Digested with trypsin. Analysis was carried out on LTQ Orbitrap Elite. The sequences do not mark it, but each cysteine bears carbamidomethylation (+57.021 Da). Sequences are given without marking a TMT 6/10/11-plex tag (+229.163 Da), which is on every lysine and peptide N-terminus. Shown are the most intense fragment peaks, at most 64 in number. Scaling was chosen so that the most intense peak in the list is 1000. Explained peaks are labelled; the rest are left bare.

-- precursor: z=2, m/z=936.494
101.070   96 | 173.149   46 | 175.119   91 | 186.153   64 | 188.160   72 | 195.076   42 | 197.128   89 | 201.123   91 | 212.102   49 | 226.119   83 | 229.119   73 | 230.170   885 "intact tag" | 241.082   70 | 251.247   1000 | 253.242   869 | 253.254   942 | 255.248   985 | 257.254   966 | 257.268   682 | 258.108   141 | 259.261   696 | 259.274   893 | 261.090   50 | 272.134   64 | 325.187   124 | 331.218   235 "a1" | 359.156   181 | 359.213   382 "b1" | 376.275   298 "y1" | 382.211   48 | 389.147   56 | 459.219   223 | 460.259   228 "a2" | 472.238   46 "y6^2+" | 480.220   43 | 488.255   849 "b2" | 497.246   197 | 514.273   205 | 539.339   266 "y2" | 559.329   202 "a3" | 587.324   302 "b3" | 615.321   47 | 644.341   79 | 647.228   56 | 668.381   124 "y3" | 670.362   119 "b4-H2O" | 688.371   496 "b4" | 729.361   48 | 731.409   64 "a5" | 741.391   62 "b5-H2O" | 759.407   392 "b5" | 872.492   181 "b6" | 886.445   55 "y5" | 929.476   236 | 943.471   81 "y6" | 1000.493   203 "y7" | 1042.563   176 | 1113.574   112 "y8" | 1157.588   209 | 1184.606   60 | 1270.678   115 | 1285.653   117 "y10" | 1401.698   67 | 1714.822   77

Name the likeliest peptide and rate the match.
EEVTALGGSMEYK (very high, 99%)

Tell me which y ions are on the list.
y1, y2, y3, y5, y6, y7, y8 and y10.

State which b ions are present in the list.
b1, b2, b3, b4, b5 and b6.

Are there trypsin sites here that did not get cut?
No site was missed.